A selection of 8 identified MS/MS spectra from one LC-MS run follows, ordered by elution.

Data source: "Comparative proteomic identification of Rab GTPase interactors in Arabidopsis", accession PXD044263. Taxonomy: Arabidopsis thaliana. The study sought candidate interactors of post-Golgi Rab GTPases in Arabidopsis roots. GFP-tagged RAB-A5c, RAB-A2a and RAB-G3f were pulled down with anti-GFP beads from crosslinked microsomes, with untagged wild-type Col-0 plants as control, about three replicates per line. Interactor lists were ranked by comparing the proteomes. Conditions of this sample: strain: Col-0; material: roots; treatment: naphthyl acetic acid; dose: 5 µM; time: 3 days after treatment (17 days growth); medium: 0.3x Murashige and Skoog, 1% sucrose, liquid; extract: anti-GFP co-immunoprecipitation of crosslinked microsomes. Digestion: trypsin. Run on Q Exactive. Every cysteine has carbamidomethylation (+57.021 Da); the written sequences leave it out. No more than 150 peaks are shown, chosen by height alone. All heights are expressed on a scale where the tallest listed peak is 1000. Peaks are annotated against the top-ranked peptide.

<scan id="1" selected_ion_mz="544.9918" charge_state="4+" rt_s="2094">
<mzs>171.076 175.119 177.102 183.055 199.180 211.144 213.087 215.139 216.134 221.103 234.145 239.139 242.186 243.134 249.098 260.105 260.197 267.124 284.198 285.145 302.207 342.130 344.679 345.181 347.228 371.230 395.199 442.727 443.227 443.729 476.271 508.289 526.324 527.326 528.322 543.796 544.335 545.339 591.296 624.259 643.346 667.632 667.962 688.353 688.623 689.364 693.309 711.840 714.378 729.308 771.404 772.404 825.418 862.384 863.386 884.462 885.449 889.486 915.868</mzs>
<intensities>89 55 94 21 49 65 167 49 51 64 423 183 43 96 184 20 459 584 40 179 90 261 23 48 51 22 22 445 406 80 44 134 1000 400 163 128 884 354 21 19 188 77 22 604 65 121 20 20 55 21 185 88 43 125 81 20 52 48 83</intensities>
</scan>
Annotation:
ion	m/z
y2 +SK	234.145
y3 +I	347.228
y4 +E	476.271
y5 +D	591.296
y6 +P	688.353
y6²⁺	344.679
y7 +H	825.418
y10²⁺ +CM[Oxidation]D	624.259
y16³⁺	688.623
b2 +LK	242.186
b3 +E	371.230
b4 +H	508.289
b14²⁺	915.868
y2-H2O	216.134
PDE internal	342.130
Hits:
- LKEHMQYCM[Oxidation]DHPDEISK (85%)
- LKEHM[Oxidation]QYCMDHPDEISK (15%)
Chemical formula: C91H141N25O31S3

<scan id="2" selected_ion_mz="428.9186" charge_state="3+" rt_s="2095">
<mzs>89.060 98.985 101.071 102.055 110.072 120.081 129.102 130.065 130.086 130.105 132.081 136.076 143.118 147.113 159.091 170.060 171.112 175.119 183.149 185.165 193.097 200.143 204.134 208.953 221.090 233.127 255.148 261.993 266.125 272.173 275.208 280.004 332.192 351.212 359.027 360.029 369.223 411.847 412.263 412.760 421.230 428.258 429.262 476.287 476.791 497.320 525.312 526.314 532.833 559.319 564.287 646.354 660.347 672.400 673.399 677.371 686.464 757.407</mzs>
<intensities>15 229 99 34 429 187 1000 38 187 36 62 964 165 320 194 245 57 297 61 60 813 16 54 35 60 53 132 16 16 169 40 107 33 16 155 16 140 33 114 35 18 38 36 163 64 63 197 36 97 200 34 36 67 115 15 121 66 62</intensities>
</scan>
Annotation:
ion	m/z
y1 +K	147.113
y2 +K	275.208
y7	686.464
y8²⁺ +H	412.263
y10²⁺ +GA	476.287
y11²⁺ +I	532.833
b2 +GY	221.090
y1-H2O	129.102
y1-NH3	130.086
a2	193.097
IG-CO internal	143.118
IG internal	171.112
GAH internal	266.125
immonium H	110.072
immonium Y	136.076
y1-H2O isotope	130.105
y10²⁺ isotope	476.791
Hits:
- GYIGAHGVAALKK (99%)
Chemical formula: C59H97N17O15; Protein: Choline/ethanolaminephosphotransferase 2 (AAPT2, O82568); Residues: 2-14

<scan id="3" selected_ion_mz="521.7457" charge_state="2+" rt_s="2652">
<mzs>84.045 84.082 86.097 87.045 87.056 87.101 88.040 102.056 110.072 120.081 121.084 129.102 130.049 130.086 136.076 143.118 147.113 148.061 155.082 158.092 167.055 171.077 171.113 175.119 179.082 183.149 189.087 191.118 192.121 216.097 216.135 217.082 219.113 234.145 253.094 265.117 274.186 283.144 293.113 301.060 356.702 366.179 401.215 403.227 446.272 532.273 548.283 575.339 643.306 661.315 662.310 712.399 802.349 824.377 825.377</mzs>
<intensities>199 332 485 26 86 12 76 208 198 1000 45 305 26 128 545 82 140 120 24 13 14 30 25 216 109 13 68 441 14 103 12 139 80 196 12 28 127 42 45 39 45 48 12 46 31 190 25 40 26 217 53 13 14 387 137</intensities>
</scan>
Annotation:
ion	m/z
y1 +R	175.119
y2 +V	274.186
y3 +E	403.227
y4 +E	532.273
y5 +E	661.315
y6 +Y	824.377
b2 +AF	219.113
y1-NH3	158.092
y5-H2O	643.306
a2	191.118
YE-CO internal	265.117
YE internal	293.113
immonium E-H2O	84.045
immonium E	102.056
immonium F	120.081
immonium Y	136.076
immonium F isotope	121.084
a2 isotope	192.121
y6 isotope	825.377
Hits:
- AFYEEEVR (99%)
Chemical formula: C47H67N11O16

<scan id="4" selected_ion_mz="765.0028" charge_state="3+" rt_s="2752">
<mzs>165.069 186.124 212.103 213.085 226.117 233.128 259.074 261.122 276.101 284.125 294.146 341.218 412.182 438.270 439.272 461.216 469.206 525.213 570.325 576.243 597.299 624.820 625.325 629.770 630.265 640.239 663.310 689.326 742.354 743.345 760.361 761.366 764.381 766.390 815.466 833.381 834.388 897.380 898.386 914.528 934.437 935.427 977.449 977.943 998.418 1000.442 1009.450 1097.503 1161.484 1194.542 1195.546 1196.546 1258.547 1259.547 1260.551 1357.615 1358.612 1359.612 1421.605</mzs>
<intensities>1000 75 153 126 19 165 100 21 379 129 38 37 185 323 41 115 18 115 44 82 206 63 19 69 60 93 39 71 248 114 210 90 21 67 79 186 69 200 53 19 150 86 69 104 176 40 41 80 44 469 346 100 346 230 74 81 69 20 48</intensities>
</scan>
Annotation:
ion	m/z
y2 +M[Oxidation]K	294.146
y4 +CA	525.213
y5 +D	640.239
y8 +GSL	897.380
y9 +T	998.418
y10 +Y	1161.484
y11 +P	1258.547
y11²⁺	629.770
y12 +Y	1421.605
y18²⁺	1009.450
b2 +M[Oxidation]Q	276.101
b18²⁺	1000.442
y4-CH4SO	461.216
y5-CH4SO	576.243
y6-CH4SO	689.326
y8-CH4SO	833.381
y11-CH4SO	1194.542
y18-CH4SO²⁺	977.449
b2-CH4SO	212.103
b2-NH3	259.074
PDA internal	284.125
QPDA internal	412.182
PDAQGK internal	597.299
y8-CH4SO isotope	834.388
y8 isotope	898.386
y18-CH4SO²⁺ isotope	977.943
y11-CH4SO isotope	1195.546
y11-CH4SO 2nd isotope	1196.546
y11 isotope	1259.547
y11 2nd isotope	1260.551
Hits:
- M[Oxidation]QPDAQGKYPYTGSLDCAM[Oxidation]K (90%)
Chemical formula: C96H149N25O34S3

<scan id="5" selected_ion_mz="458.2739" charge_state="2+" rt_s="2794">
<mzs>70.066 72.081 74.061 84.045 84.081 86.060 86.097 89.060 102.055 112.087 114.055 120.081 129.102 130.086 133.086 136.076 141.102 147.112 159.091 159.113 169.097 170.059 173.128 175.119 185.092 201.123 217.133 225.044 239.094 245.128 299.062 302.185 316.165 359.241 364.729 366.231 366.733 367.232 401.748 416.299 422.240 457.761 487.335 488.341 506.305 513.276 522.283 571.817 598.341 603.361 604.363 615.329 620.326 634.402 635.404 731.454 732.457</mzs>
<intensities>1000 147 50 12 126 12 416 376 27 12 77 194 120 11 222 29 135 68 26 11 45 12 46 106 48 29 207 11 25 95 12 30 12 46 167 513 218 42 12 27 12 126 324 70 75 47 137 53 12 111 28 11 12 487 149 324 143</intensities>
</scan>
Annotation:
ion	m/z
y1 +K	147.112
y3 +LR	416.299
y4 +A	487.335
y5 +F	634.402
y6 +P	731.454
y6²⁺	366.231
y7²⁺ +A	401.748
b1 +[Acetyl]-A	114.055
b2 +A	185.092
y1-H2O	129.102
y1-NH3	130.086
a1	86.060
AP-CO internal	141.102
AP internal	169.097
PF-CO internal	217.133
PF internal	245.128
APF internal	316.165
immonium P	70.066
immonium K-NH3	84.081
immonium L/I	86.097
immonium R-NH3	112.087
immonium F	120.081
y6²⁺ isotope	366.733
y6²⁺ 2nd isotope	367.232
y4 isotope	488.341
y5 isotope	635.404
y6 isotope	732.457
Hits:
- [Acetyl]-AAPFALRK (99%)
Chemical formula: C43H70N12O10; Protein: NADH dehydrogenase [ubiquinone] 1 alpha subcomplex subunit 6 (At3g12260, Q9LHI0); Residues: 2-9

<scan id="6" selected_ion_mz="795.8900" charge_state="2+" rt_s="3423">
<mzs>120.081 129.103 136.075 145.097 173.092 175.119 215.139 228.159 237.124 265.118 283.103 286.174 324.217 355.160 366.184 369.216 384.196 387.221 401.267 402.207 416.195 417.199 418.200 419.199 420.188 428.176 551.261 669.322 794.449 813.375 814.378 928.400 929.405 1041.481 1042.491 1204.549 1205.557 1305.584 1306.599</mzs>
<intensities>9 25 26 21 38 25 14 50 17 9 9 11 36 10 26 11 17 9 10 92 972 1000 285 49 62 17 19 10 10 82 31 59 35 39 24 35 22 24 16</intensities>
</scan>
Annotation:
ion	m/z
y1 +R	175.119
y5	669.322
y7 +GS	813.375
y8 +D	928.400
y9 +I	1041.481
y10 +Y	1204.549
y11 +T	1305.584
b2 +TA	173.092
b3 +L	286.174
b4 +T	387.221
b4-H2O	369.216
a2	145.097
immonium Y	136.075
y7 isotope	814.378
y8 isotope	929.405
y9 isotope	1042.491
y10 isotope	1205.557
Hits:
- TALTYIDGSGNWHR (90%)
Chemical formula: C70H103N21O22

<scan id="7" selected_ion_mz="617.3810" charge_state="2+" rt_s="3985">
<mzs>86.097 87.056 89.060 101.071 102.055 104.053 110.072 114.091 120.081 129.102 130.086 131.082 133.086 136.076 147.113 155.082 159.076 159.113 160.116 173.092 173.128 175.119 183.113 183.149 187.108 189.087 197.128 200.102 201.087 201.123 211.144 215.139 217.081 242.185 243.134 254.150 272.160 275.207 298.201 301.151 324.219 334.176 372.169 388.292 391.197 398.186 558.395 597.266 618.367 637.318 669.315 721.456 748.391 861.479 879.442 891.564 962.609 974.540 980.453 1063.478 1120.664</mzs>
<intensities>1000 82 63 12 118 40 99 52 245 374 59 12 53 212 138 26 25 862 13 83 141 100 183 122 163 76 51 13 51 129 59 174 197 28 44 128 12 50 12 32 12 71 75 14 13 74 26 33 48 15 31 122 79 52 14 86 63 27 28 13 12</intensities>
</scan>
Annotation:
ion	m/z
y1 +K	147.113
y2 +K	275.207
y3 +L	388.292
y5 +GI	558.395
y6 +Y	721.456
y8 +GI	891.564
y9 +A	962.609
y11 +SA	1120.664
b2 +LS	201.123
b3 +A	272.160
y1-H2O	129.102
y1-NH3	130.086
b2-H2O	183.113
b3-H2O	254.150
a2	173.128
AAG internal	200.102
GIY internal	334.176
GIYG internal	391.197
immonium L/I	86.097
immonium Y	136.076
Hits:
- LSAAGIYGILKK (99%)
Chemical formula: C58H100N14O15

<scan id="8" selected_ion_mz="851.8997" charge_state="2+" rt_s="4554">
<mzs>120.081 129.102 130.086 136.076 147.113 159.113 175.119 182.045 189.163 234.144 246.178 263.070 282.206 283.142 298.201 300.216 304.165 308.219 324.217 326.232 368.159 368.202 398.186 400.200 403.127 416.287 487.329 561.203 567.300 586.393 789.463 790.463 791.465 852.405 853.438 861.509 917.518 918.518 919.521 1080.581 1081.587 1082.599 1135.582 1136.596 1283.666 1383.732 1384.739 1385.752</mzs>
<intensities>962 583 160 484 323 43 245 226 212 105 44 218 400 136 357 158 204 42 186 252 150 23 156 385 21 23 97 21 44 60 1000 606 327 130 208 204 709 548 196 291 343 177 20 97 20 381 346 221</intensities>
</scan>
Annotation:
ion	m/z
y1 +K	147.113
y2 +V	246.178
y4 +GI	416.287
y5 +A	487.329
y6 +V	586.393
y9 +GAF	861.509
y11 +NC	1135.582
y13 +TF	1383.732
b2 +DM[Oxidation]	263.070
y1-H2O	129.102
y1-NH3	130.086
b4-H2O	403.127
immonium F	120.081
y13 isotope	1384.739
y13 2nd isotope	1385.752
Hits:
- DM[Oxidation]GTFNCGAFVAGIVK (99%)
Chemical formula: C74H115N19O23S2; Protein: Trafficking protein particle complex subunit (TRAPPC5, Q9FGU1); Residues: 134-149